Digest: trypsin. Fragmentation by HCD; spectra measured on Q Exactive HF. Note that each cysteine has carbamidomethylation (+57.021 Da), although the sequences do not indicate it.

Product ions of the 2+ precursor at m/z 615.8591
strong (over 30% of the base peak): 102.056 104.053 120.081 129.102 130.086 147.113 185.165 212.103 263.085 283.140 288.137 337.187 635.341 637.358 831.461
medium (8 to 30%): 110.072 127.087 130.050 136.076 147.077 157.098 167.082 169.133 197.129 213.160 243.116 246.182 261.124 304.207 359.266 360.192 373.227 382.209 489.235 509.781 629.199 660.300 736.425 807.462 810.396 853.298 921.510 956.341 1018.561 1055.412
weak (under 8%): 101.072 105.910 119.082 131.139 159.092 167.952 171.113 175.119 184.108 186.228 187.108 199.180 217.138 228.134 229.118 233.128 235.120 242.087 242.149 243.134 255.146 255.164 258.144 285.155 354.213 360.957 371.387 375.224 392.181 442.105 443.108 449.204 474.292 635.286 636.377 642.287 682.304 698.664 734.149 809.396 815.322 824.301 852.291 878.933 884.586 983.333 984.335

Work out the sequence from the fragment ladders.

With m/z 615.8591 and charge 2+, the precursor has a neutral mass of 1229.704 Da.

We read the y series from the C-terminus, starting from water plus a proton (19.018):
y1 147.113: +128.095 = K
y2 246.182: +99.069 = V
y3 359.266: +113.084 = L/I
y4 474.292: +115.026 = D
y5 637.358: +163.066 = Y
y6 736.425: +99.067 = V
y7 807.462: +71.037 = A
y8 921.510: +114.048 = N
y9 1018.561: +97.051 = P
Last y ion to MH+: 212.15 = maybe L/I + V; order not shown

These steps get as far as <gap 212.15>PNAVYDLVK, leaving the gaps open. Read L as L or I.

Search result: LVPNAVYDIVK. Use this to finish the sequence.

212.15 = LV (calculated 212.152)
Total: 1229.702 Da calculated, 1229.704 Da from the precursor.

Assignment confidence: secure
Peak labels:
ion	m/z
y1	147.113
y2	246.182
y3	359.266
y4	474.292
y5	637.358
y6	736.425
y7	807.462
y8	921.510
y9	1018.561
y9^2	509.781
b2	213.160
y1-H2O	129.102
y1-NH3	130.086
a2	185.165
PNA internal	283.140
NAV internal	285.155
VPNA internal	382.209
YDI internal	392.181
AVYD internal	449.204
PNAVYD internal	660.300
imm(Y)	136.076